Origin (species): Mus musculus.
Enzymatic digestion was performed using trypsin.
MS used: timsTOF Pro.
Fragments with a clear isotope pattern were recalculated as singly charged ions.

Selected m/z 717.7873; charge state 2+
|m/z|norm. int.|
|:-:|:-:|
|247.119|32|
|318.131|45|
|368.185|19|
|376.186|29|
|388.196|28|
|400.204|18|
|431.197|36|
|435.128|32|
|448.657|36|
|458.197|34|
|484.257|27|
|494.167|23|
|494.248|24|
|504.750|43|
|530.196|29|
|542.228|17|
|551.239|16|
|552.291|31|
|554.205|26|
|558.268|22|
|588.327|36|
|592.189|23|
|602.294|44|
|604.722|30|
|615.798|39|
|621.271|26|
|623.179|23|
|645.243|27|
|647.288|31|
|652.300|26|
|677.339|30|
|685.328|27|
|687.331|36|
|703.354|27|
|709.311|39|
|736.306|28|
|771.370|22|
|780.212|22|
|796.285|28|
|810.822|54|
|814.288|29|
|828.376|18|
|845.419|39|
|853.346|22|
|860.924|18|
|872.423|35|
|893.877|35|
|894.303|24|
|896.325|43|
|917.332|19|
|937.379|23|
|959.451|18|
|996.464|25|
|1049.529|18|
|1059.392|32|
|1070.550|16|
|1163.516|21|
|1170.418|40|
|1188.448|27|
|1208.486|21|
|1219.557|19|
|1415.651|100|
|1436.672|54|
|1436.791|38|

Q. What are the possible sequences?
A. FVEYC(cam)DMNNDK
Confidence: 99%

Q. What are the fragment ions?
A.
376.186: b3
448.657: y7++
530.196: y8++
621.271: y5
736.306: y6
796.285: b6-H2O
896.325: y7
1059.392: b8
1170.418: y9-H2O
1188.448: y9

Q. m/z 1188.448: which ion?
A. m/z 1188.448 is identified as y9, representing the last 9 residues (EYCDMNNDK), charge 1+.

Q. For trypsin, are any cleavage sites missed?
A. It has none.

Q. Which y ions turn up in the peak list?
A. y5, y6, y7, y8 and y9.

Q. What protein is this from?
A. SPARC-related modular calcium-binding protein 2 (Smoc2, Q8CD91), residues 392 to 402.